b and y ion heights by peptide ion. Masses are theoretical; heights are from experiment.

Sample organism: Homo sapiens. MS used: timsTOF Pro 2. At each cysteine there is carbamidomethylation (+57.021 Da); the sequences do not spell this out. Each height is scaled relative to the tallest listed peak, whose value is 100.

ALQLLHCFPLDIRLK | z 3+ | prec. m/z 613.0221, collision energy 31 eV
426.2711 39 b4
427.7766 99 y7^2+
492.2602 28 b8^2+
501.3108 48 y8^2+
529.3820 100 y4
644.4090 59 y5
649.8555 46 y10^2+
676.4141 42 b6
706.3976 69 y11^2+
757.4930 47 y6
762.9396 39 y12^2+
789.4347 32 b13^2+
826.9689 97 y13^2+
836.4447 11 b7
854.5458 28 y7
883.5109 43 y14^2+
983.5131 57 b8
1001.6143 48 y8
1161.6449 43 y9
1308.6769 36 b11

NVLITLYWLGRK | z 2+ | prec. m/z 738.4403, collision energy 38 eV
327.2027 55 b3
360.2354 50 y3
473.3195 82 y4
541.3344 54 b5
659.3987 36 y5
822.4621 100 y6
935.5461 52 y7
1003.5612 29 b8
1036.5939 49 y8
1149.6779 88 y9

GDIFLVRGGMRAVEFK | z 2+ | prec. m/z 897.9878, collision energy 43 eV
749.4304 72 y6
801.4617 76 b7
858.4832 100 b8
994.5139 59 y9
1202.6462 38 b11
1273.6833 47 b12

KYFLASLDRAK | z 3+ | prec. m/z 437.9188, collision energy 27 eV
345.2007 71 y6^2+
374.2510 51 y3
380.7192 66 y7^2+
412.2393 52 b7^2+
437.2613 57 y8^2+
439.2340 83 b3
489.2780 57 y4
510.7955 87 y9^2+
552.3181 79 b4
583.3218 54 b10^2+
592.3271 56 y10^2+
602.3621 100 y5
623.3552 38 b5
689.3940 83 y6
710.3872 30 b6
760.4312 93 y7
873.5153 62 y8
1020.5837 44 y9

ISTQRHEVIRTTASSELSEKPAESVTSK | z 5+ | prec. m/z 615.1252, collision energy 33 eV
335.1925 59 y3
409.7163 31 y8^2+
434.2609 55 y4
521.2930 64 y5
581.8011 55 y11^2+
638.3432 68 y12^2+
650.3356 72 y6
721.3727 100 y7
723.3896 23 b6
790.9288 72 b14^2+
818.4254 33 y8
834.4448 80 b15^2+
898.9661 85 b16^2+
946.5204 68 y9
955.5081 30 b17^2+
999.0242 62 b18^2+
1063.5454 66 b19^2+
1064.5847 42 b9

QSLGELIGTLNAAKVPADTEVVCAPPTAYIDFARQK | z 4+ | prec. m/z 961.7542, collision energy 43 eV
329.1819 32 b3
386.2034 32 b4
431.2725 53 y3
502.3096 44 y4
515.2460 49 b5
556.2984 42 y9^2+
628.3301 30 b6
649.3780 56 y5
655.3486 25 y11^2+
703.8750 87 y12^2+
739.3936 65 y13^2+
741.4141 46 b7
748.4276 64 b15^2+
764.4050 55 y6
798.4356 43 b8
819.4089 43 y14^2+
832.4725 28 b17^2+
868.9431 50 y15^2+
877.4890 52 y7
889.9860 48 b18^2+
899.4833 37 b9
918.4773 38 y16^2+
940.5098 38 b19^2+
982.9986 44 y17^2+
1005.0311 48 b20^2+
1012.5673 35 b10
1033.5225 40 y18^2+
1040.5524 44 y8
1054.5653 32 b21^2+
1091.0359 33 y19^2+
1104.0995 17 b22^2+
1111.5895 52 y9
1126.5544 26 y20^2+
1126.6102 27 b11
1175.0808 100 y21^2+
1184.1149 17 b23^2+
1197.6473 18 b12
1212.6372 24 y10
1219.6334 32 b24^2+
1224.6150 25 y22^2+
1288.6625 26 y23^2+
1309.6899 20 y11
1324.1810 23 y24^2+
1359.6996 26 y25^2+
1396.7794 7 b14
1402.7285 23 b28^2+
1406.7427 47 y12
1477.7798 22 y13
1495.8479 16 b15
1637.8104 18 y14

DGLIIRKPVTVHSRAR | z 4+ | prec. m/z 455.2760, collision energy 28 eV
286.1397 46 b3
313.6777 55 y5^2+
399.2238 19 b4
413.7357 57 y7^2+
447.2820 46 b8^2+
463.2700 100 y8^2+
489.2892 49 y4
511.7963 76 y9^2+
512.3079 64 b5
575.8438 86 y10^2+
626.3481 62 y5
653.8943 29 y11^2+
710.4364 30 y12^2+
725.4165 53 y6
766.9785 48 y13^2+
796.5040 46 b7
822.4888 36 b15^2+
826.4642 41 y7
1022.5854 29 y9

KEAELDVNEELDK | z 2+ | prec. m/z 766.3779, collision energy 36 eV
258.1448 85 b2
329.1819 100 b3
571.3086 53 b5
686.3356 91 b6
747.3519 18 y6
785.4039 28 b7
846.4203 58 y7
961.4473 59 y8
1028.4895 32 b9
1074.5314 42 y9
1157.5321 32 b10
1203.5740 32 y10
1270.6161 37 b11
1274.6111 23 y11
1385.6431 39 b12
1403.6537 53 y12

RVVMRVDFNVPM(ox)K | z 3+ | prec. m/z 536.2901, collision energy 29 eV
371.2313 10 b6^2+
391.2010 22 y3
428.7447 23 b7^2+
502.2789 8 b8^2+
559.3004 37 b9^2+
608.8346 100 b10^2+
657.3610 10 b11^2+
730.8787 15 b12^2+
751.3807 10 y6
856.4822 15 b7
866.4077 7 y7